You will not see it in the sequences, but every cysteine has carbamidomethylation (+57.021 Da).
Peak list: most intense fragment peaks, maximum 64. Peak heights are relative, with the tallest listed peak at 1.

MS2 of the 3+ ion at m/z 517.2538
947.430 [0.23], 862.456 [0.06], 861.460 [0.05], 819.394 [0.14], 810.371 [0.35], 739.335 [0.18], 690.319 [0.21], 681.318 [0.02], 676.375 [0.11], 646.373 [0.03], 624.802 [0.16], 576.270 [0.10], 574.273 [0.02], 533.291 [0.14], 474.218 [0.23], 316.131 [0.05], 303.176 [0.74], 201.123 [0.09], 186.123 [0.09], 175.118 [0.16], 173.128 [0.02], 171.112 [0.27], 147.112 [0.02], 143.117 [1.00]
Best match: GLMTTVHAYTGDQR
Confidence in the match: moderate, 65%
Competing matches: GIMTTVHAYTGDQR - very low, 30%
Observed mass: 1548.740 Da
Fragment annotation (top candidate):
143.117,a2+
171.112,b2+
173.128,TV-CO internal
175.118,y1+
201.123,TV internal
303.176,y2+
474.218,y8++
574.273,y10++
576.270,y5+
624.802,y11++
681.318,y12-H2O++
690.319,y12++
739.335,y6+
810.371,y7+
947.430,y8+

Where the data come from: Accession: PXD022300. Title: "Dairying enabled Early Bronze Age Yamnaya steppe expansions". The sample: organism: Homo sapiens; material: dental calculus (ancient). Proteins were subjected to digestion with trypsin. Data acquired on Q Exactive HF.